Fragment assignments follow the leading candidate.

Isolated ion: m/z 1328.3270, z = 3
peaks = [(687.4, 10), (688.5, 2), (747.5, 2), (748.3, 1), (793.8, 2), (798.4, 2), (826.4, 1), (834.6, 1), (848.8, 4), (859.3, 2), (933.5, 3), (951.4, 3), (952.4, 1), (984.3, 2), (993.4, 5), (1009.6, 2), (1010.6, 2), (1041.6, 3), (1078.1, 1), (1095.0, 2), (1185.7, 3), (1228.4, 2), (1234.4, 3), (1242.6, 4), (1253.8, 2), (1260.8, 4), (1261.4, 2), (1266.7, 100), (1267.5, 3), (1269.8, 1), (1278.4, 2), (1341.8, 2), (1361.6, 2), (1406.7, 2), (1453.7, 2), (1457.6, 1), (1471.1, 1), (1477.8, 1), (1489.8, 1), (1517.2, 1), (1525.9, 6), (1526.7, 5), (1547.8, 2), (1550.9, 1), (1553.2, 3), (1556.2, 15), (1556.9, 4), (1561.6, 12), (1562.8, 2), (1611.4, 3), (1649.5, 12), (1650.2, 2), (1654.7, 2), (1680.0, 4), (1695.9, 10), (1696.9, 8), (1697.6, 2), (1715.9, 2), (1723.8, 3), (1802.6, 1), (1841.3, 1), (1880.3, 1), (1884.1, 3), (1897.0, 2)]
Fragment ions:
- 1266.7: y35(3+)
- 1556.2: b29(2+)
- 1561.6: y28(2+)
- 1695.9: y16
- 687.4: y6
- 1696.9: y16 13C
- 1525.9: y27(2+)
- 1260.8: b13
- 1185.7: y11
- 933.5: b10
- 1041.6: y19(2+)
- 1453.7: y14-NH3
- 688.5: y6 13C
Sequence: SVPPSASHVAPTETFTYEWTVPKEVGPTNADPVC(+57.02)LAK (probable, 90%)
PTMs: carbamidomethylation on C34 | Molecular formula: C179H272N44O57S | Mass error: +3.3 ppm | Bond coverage: 9 of 36 | Organism: Homo sapiens | Precursor neutral mass: 3981.959 Da | Residues whose order the peaks leave open: S1-V2, P3-V9, P11-E13, T14-E18, W19-V21, P22-G26, P27-N29, A30-D31, P32-K37

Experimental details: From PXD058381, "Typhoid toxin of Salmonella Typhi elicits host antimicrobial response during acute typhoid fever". Species: Homo sapiens. Conditions of this sample: material: blood plasma, immunodepleted of 14 abundant proteins. The proteins had been digested by trypsin. Fragment spectra were generated by CID and measured on LTQ Orbitrap Elite. Expect fragment mass errors of up to 0.5 m/z.